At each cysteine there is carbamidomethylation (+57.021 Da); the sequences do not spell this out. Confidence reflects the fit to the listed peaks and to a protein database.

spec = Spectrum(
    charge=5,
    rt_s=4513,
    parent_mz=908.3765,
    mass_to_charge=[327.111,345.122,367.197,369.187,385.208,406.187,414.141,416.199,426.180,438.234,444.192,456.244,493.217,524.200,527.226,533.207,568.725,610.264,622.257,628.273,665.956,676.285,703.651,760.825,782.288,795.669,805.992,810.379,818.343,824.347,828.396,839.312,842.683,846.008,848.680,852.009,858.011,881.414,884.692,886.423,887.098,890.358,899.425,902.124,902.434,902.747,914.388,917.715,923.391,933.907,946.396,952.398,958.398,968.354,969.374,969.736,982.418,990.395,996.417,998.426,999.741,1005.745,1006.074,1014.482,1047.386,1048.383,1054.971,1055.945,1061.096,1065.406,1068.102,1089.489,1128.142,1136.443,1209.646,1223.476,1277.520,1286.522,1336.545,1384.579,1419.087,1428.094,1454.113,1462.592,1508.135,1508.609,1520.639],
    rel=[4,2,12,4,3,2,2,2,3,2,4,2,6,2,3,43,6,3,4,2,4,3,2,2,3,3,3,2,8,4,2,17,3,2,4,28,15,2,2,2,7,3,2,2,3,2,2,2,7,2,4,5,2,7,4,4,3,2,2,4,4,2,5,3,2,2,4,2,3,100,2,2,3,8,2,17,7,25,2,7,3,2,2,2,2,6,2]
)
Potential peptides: {"[Carbamyl]-PDFCPLQCPAHSHYELCGDSCPVSCPSLSAPEGCESACR": 0.90}
Matched intensity: 49%; Backbone bonds with an ion: 12 of 38; From protein: IgGFc-binding protein (FCGBP, Q9Y6R7); Residues: 4732-4770; Measured neutral mass: 4536.846 Da; Residues the ladder does not order: P1-L16, C17-C21, P22-C25, P26-L28, A37-R39
Peak identities: y3 = 406.187 | y4 = 493.217 | y5 = 622.257 | y6 = 782.288 | y7 = 839.312 | y8 = 968.354 | y9 = 1065.406 | y9^2 = 533.207 | y10 = 1136.443 | y10^2 = 568.725 | y11 = 1223.476 | y14 = 1520.639 | y14^2 = 760.825 | y18^2 = 982.418 | b16^2 = 998.426 | b16^3 = 665.956 | y9-18 = 1047.386 | y9-17 = 1048.383 | y9-18^2 = 524.200 | int. SCP-18 = 327.111 | int. SCP = 345.122 | int. PSLS = 385.208 | int. SCPV = 444.192 | int. PSLSA = 456.244 | int. PVSCPS = 628.273

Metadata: The sample is from Homo sapiens. Sample conditions: material: colon mucosal biopsy (sigmoid colon); clinical group: healthy; treatment: snap frozen; time: 0 min before stabilization; method: label-free nanoLC-MS/MS, Q Exactive Plus, positive HCD. Protein digestion was performed with trypsin. Tandem mass spectra were obtained by HCD.